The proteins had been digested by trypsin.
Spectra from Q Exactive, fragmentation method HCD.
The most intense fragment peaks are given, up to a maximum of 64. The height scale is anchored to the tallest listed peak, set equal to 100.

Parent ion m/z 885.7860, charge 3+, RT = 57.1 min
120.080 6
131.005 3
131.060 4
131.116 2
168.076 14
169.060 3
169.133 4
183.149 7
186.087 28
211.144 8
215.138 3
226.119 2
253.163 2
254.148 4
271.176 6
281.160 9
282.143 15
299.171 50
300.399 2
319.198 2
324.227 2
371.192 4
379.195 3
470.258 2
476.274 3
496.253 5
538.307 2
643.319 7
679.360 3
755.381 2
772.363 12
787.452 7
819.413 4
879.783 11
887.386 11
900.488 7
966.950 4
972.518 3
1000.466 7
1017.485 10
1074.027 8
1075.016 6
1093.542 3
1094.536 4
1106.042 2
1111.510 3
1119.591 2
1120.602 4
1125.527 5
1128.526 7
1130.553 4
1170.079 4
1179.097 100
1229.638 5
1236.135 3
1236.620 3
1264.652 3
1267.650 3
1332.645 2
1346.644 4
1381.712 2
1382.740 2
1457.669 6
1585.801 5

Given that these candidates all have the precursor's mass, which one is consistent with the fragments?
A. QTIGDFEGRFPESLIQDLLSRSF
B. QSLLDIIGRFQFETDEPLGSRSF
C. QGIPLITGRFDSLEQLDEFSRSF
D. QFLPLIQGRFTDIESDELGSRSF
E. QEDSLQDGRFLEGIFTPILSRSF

It is C, QGIPLITGRFDSLEQLDEFSRSF. Ion matches (b and y): 1 for A, 1 for B, 14 for C, 1 for D and 1 for E.

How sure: very high, 99%
Marked peaks:
- 120.080: imm. F
- 168.076: b2-H2O
- 169.060: b2-NH3
- 183.149: int. IP-CO
- 186.087: b2
- 211.144: int. IP
- 215.138: int. IT
- 271.176: a3
- 281.160: b3-H2O
- 282.143: b3-NH3
- 299.171: b3
- 324.227: int. IPL
- 371.192: int. LEQ
- 379.195: b4-NH3
- 496.253: y4
- 643.319: y5
- 772.363: y6
- 879.783: p-H2O+++
- 887.386: y7
- 966.950: y16++
- 1000.466: y8
- 1017.485: y17++
- 1074.027: y18++
- 1111.510: y9-NH3
- 1128.526: y9
- 1130.553: y19++
- 1170.079: y20-H2O++
- 1179.097: y20++
- 1236.620: b22-H2O++
- 1457.669: y12